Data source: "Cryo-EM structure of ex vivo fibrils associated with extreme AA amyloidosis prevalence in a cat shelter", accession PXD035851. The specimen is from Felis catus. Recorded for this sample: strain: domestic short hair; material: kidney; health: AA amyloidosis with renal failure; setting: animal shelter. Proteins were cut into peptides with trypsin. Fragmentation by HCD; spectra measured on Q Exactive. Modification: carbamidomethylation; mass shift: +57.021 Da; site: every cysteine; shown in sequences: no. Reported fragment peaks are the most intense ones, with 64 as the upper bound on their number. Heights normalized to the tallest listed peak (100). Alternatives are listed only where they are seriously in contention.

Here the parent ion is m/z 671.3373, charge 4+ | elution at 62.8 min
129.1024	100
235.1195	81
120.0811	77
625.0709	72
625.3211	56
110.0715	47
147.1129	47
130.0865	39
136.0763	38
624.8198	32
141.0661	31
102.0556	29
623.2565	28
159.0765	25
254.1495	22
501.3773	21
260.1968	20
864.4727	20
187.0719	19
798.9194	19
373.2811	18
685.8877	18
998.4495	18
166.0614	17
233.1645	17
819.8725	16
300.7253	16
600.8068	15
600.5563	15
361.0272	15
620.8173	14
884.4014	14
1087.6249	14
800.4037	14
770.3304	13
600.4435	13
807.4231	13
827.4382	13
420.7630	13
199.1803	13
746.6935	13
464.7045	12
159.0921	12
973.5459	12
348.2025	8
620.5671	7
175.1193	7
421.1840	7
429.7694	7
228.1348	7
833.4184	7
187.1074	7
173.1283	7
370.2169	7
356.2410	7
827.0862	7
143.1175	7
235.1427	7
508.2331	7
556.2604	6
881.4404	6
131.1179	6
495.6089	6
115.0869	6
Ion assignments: y1 +K = 147.1129, y2 +I = 260.1968, y3 +L = 373.2811, y4 +K = 501.3773, y5 +V = 600.4435, y5^2 = 300.7253, y7^2 +EE = 429.7694, y8 +D = 973.5459, y11^2 +HFL = 685.8877, y12^3 +N = 495.6089, y13^2 +E = 807.4231, y19^3 = 800.4037, y19^4 = 600.5563, y20^4 +P = 624.8198, b2 +AD = 187.0719, b4 +PH = 421.1840, y1-18 = 129.1024, y1-17 = 130.0865, y6-18^2 = 356.2410, y7-18^2 = 420.7630, y13-17^2 = 798.9194, a2 = 159.0765, int(PHL) = 348.2025, int(PHLC) = 508.2331, int(PHLCD) = 623.2565, int(PHLCDF) = 770.3304, immonium E = 102.0556, immonium H = 110.0715, immonium F = 120.0811, y19^4 M+1 = 600.8068, y20^4 M+1 = 625.0709, y20^4 M+2 = 625.3211
Likeliest peptide: ADPHLCDFLENHFLDEEVKLIK
Probability: 99%
PTMs: only the fixed ones; Chemical formula: C121H184N30O37S; Error: +1.5 ppm; Explained intensity: 64%; Bond coverage: 13 of 21; Observed mass: 2681.320 Da; Order not shown by the fragments: A1-D2, L5-L9, H12-L14